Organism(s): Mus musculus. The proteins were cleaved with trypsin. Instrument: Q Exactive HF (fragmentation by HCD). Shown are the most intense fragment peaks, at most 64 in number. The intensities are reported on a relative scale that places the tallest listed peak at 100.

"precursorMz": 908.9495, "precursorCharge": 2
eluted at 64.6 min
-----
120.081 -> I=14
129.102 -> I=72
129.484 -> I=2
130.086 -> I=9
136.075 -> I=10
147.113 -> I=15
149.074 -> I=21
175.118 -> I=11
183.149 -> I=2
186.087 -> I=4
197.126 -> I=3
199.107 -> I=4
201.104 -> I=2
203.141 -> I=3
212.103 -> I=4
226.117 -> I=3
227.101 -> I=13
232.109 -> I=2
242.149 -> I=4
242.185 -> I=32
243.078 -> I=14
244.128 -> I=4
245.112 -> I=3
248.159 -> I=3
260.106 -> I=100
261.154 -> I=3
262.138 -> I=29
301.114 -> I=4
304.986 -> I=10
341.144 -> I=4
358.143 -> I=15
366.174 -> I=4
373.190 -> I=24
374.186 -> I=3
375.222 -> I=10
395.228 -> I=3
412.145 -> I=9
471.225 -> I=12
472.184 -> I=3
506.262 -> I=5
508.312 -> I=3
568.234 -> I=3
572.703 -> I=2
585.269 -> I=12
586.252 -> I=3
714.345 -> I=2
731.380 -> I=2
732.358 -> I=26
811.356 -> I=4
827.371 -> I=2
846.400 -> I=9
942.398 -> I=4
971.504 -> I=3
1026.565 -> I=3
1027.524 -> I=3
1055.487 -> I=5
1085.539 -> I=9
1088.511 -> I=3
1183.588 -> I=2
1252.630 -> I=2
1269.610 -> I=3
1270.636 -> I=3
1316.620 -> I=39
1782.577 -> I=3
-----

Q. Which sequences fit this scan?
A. MQLKPMEINPEMLN[+0.9840]K (very high, 99%)

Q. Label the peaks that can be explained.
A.
260.106  b2
129.102  y1-H2O
1316.620  y11
242.185  int(LK)
262.138  y2
732.358  y6
373.190  b3
358.143  int(PME)
147.113  y1
243.078  b2-NH3
227.101  int(PE)
585.269  int(PMEIN)
471.225  int(PMEI)
375.222  y3
130.086  y1-NH3
846.400  y7
1085.539  b9
506.262  y4
244.128  y2-H2O
242.149  int(QL)
199.107  int(PE-CO)
341.144  int(NPE)
212.103  int(NP)
586.252  int(PEMLN[+0.9840])
245.112  y2-NH3
472.184  int(NPEM)
971.504  b8
714.345  y6-H2O
232.109  a2

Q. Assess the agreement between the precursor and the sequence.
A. Against the calculated m/z of 908.9539, the error is -4.9 ppm.